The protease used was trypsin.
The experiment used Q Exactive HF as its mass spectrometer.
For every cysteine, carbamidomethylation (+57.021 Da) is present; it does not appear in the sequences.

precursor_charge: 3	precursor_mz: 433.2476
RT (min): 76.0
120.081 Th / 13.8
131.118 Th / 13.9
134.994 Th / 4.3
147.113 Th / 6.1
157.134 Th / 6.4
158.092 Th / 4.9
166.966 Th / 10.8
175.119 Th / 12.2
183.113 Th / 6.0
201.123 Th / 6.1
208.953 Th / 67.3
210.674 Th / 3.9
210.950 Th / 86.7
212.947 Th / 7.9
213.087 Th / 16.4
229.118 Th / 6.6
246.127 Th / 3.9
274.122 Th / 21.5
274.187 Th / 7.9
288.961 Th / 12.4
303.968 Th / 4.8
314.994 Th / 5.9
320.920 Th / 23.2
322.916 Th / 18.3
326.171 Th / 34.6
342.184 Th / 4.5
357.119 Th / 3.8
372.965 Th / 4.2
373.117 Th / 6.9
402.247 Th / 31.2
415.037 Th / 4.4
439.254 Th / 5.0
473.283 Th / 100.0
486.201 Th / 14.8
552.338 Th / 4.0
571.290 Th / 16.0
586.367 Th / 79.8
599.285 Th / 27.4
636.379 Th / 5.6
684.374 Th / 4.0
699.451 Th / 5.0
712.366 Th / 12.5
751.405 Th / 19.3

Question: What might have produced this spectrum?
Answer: LCPDLLLAQVR - confident

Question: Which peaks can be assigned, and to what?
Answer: 175.119: y1; 274.187: y2; 402.247: y3; 473.283: y4; 586.367: y5; 699.451: y6; 274.122: b2; 486.201: b4; 599.285: b5; 712.366: b6; 158.092: y1-NH3; 246.127: a2; 571.290: a5; 684.374: a6; 201.123: int. DL-CO; 213.087: int. PD; 229.118: int. DL; 326.171: int. PDL; 373.117: int. CPD; 439.254: int. PDLL; 552.338: int. PDLLL

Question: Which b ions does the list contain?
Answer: b2, b4, b5 and b6.

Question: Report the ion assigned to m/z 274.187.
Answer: m/z 274.187 is due to y2, that is, the last 2 residues (VR), charge 1+.